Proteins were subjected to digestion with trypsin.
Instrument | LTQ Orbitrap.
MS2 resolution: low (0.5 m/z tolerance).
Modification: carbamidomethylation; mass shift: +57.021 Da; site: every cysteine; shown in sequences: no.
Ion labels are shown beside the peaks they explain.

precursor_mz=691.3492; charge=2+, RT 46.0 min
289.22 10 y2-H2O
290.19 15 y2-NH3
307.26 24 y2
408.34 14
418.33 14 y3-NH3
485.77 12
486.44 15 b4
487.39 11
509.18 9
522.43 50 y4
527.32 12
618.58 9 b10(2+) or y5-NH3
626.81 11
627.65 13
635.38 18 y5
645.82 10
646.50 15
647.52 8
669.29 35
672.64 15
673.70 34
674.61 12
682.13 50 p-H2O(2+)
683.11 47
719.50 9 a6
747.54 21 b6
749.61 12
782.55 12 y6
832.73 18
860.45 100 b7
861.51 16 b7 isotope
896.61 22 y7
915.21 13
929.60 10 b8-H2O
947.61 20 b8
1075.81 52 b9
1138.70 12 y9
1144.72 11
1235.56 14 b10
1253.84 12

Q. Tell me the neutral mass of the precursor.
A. By the relation M = (m/z − 1.00728) × 2, M is 1380.684 Da.

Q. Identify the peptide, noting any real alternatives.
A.
* SRIENFISQCK (confident)

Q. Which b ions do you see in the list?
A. b4, b6, b7, b8, b9 and b10.

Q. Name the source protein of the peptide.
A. ER-localized J domain-containing protein 5 (ERJ5, P43613), residues 159 to 169.

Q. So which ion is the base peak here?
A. m/z 860.45 is labelled b7, which refers to the first 7 residues (SRIENFI), charge 1+.